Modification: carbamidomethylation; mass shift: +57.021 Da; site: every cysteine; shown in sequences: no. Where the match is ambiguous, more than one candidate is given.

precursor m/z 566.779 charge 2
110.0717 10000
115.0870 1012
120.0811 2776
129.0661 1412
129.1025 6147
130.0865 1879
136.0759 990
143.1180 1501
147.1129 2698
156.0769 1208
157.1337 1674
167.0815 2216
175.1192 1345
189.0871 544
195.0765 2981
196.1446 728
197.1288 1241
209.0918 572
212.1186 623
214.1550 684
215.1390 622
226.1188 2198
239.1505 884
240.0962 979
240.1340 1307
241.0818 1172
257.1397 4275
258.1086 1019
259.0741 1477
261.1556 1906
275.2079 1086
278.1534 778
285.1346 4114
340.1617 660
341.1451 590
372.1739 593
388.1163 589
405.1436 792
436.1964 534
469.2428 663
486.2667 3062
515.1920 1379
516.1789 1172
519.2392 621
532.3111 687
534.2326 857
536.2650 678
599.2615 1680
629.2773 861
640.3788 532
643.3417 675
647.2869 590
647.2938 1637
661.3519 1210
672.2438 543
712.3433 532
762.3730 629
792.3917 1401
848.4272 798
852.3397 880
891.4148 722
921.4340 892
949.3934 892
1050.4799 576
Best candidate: HFSFQPQNK
Certainty: near certain
Molecular formula: C52H73N15O14
Explained intensity: 46%
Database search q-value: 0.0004
Measured neutral mass: 1131.543 Da
Specificity: one end was not made by the enzyme
Peak labels:
* 110.0717 = Imm-H
* 120.0811 = Imm-F
* 129.1025 = y1-H2O
* 130.0865 = y1-NH3
* 147.1129 = y1
* 257.1397 = a2
* 261.1556 = y2
* 285.1346 = b2
* 340.1617 = int PQN
* 469.2428 = y4-NH3
* 486.2667 = y4
* 519.2392 = b4
* 629.2773 = b5-H2O
* 647.2938 = b5
* 848.4272 = y7

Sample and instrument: The study covers Spodoptera frugiperda and Trichoplusia ni. The sample: strain: Sf21; material: cells; extract: tryptic peptides, high pH reversed-phase prefractionated; method: MaxQuant Andromeda peak list, HCD FTMS. The proteins were cleaved with trypsin. Fragments with a clear isotope pattern were recalculated as singly charged ions.